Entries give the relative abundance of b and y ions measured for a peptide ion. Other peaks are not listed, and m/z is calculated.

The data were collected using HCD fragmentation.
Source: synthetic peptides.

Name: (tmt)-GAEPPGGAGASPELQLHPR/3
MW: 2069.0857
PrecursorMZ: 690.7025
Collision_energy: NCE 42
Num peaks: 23
175.119 15 y(1)
272.172 34 y(2)
287.192 5 b(1)
358.229 23 b(2)
409.231 14 y(3)
487.271 100 b(3)
495.280 3 y(8)++
522.315 12 y(4)
584.324 29 b(4)
650.373 11 y(5)
738.398 6 b(6)
763.457 15 y(6)
795.420 19 b(7)
866.457 4 b(8)
892.500 7 y(7)
923.478 8 b(9)
989.553 22 y(8)
994.516 2 b(10)
1076.585 7 y(9)
1081.548 2 b(11)
1147.622 1 y(10)
1204.643 3 y(11)
1389.723 1 y(14)

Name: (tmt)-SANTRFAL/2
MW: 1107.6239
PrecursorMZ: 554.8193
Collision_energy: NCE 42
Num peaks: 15
132.102 25 y(1)
203.139 25 y(2)
317.202 33 b(1)
350.207 7 y(3)
380.219 83 b(5)++
388.239 48 b(2)
453.753 11 b(6)++
489.272 21 b(7)++
502.282 100 b(3)
506.309 11 y(4)
603.330 40 b(4)
607.356 10 y(5)
721.399 12 y(6)
792.436 19 y(7)
906.500 3 b(6)

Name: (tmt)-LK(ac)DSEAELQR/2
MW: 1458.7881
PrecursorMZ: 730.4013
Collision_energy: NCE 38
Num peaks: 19
175.119 100 y(1)
303.178 12 y(2)
343.254 47 b(1)
416.262 46 y(3)
422.734 2 b(5)++
458.253 2 b(6)++
513.360 22 b(2)
545.304 4 y(4)
616.341 24 y(5)
628.387 50 b(3)
715.419 9 b(4)
745.384 2 y(6)
832.416 34 y(7)
844.461 20 b(5)
915.498 14 b(6)
947.443 6 y(8)
1044.541 15 b(7)
1117.548 5 y(9)
1157.625 3 b(8)

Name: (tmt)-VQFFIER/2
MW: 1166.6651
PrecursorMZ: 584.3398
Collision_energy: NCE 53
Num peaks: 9
175.119 98 y(1)
304.162 10 y(2)
329.239 69 b(1)
417.246 4 y(3)
457.297 100 b(2)
564.314 3 y(4)
604.366 23 b(3)
711.382 2 y(5)
751.434 3 b(4)